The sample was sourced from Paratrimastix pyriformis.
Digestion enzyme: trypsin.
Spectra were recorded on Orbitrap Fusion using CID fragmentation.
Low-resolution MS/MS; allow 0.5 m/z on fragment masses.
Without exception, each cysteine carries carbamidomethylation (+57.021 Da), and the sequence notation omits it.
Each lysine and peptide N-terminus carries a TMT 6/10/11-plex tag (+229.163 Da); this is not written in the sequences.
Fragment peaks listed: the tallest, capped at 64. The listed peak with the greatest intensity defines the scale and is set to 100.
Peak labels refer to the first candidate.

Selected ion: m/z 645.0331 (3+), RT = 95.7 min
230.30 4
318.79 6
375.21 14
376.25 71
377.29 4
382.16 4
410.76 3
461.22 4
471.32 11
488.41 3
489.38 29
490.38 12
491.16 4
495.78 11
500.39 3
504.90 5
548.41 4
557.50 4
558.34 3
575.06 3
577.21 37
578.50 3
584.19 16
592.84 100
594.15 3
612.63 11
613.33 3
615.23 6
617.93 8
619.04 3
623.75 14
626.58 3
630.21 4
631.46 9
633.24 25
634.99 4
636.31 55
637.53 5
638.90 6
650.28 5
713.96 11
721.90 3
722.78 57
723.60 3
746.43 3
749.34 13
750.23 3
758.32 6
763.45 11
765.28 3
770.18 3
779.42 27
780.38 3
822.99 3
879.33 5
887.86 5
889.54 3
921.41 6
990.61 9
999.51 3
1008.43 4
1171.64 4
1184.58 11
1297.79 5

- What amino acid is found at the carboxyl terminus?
  K, that is, lysine.

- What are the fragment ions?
  y1 +K at 376.25; y2 +I at 489.38; y3 +M[Oxidation] at 636.31; y3²⁺ at 318.79; y4 +I at 749.34; y4²⁺ at 375.21; y5²⁺ +A at 410.76; b3 +GLA at 471.32; b5 +SG at 615.23; b9 at 999.51; b9²⁺ at 500.39; b11 +NA at 1184.58; b11²⁺ at 592.84; b12 +I at 1297.79; b13²⁺ +M[Oxidation] at 722.78; b14²⁺ +I at 779.42; b2-H2O at 382.16; b10-H2O²⁺ at 548.41; b13-H2O²⁺ at 713.96; b11-H2O²⁺ or b11-NH3²⁺ at 584.19; y1+i at 377.29; y2+i at 490.38; y4+i at 750.23

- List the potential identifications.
  GLASGPGTENAIM[Oxidation]IK
Assignment confidence: 99%

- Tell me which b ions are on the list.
  b3, b5, b9, b11, b12, b13 and b14.